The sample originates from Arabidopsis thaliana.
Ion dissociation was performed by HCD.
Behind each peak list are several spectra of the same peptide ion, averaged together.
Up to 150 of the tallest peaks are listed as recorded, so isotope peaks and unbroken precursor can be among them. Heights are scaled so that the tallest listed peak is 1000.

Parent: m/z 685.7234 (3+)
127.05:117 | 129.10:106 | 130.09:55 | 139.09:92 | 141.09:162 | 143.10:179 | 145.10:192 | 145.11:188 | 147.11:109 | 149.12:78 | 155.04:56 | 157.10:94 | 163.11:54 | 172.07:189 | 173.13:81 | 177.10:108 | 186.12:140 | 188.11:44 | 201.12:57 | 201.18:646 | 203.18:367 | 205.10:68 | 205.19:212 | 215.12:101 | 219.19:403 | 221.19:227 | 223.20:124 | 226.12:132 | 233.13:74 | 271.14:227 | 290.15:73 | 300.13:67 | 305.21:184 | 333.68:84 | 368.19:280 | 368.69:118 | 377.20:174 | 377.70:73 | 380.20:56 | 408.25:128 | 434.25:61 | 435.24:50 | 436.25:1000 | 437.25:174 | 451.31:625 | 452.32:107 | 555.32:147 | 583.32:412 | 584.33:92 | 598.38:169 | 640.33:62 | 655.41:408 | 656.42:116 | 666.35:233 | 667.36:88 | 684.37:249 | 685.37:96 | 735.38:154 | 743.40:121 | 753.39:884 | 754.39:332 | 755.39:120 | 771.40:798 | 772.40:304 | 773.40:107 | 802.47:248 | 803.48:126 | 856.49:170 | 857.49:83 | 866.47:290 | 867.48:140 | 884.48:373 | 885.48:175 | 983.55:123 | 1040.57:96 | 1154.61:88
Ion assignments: 436.25 (b1), 753.39 (b4-H2O), 771.40 (b4), 451.31 (y1), 583.32 (b2), 655.41 (y3), 884.48 (b5), 754.39 (b4-H2O isotope), 772.40 (b4 isotope), 866.47 (b5-H2O), 802.47 (y4), 666.35 (b3-H2O), 271.14 (internal-VGN), 172.07 (internal-GN), 305.21 (tag ion), 885.48 (b5 isotope), 437.25 (b1 isotope), 856.49 (a5), 598.38 (y2), 555.32 (a2), 867.48 (b5-H2O isotope), 408.25 (a1), 803.48 (y4 isotope), 983.55 (b6), 743.40 (a4), 755.39 (b4-H2O 2nd isotope), 656.42 (y3 isotope), 177.10 (internal-FG-CO), 773.40 (b4 2nd isotope), 452.32 (y1 isotope), 129.10 (internal-VG-CO), 1040.57 (b7), 157.10 (internal-VG), 584.33 (b2 isotope), 1154.61 (b8), 667.36 (b3-H2O isotope), 857.49 (a5 isotope), 173.13 (internal-SI-CO), 205.10 (internal-FG), 201.12 (internal-SI)
Rank 1: [iTRAQ8plex]-MFTSIVGNVFGFK[iTRAQ8plex], firm
PTMs: an iTRAQ 8-plex tag on the N-terminus and an iTRAQ 8-plex tag on K13
Molecular formula: C83[13C]14H151N21[15N]2O23S
Calculated mass: 2054.1484 Da
Intensity explained: 64%
From protein: Ribulose bisphosphate carboxylase large chain (rbcL, O03042)
Protein's organism: Arabidopsis thaliana
Residues the ladder does not order: T3-S4